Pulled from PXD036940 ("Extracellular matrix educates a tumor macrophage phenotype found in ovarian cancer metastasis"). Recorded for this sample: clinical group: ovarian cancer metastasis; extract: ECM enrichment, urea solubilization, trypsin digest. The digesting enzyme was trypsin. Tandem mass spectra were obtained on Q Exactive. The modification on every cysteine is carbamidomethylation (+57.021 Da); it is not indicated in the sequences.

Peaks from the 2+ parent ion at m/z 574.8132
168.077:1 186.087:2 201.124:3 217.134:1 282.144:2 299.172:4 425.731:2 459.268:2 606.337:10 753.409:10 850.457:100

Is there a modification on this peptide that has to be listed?
No, there is none to report.

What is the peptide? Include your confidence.
QGIPFFGQVR (very strong)

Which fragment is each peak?
b2-H2O = 168.077; b2 = 186.087; b3-NH3 = 282.144; b3 = 299.172; y7^2 = 425.731; y4 = 459.268; y5 = 606.337; y6 = 753.409; y7 = 850.457

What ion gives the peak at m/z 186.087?
For m/z 186.087, the assignment is b2: the first 2 residues (QG), charge 1+.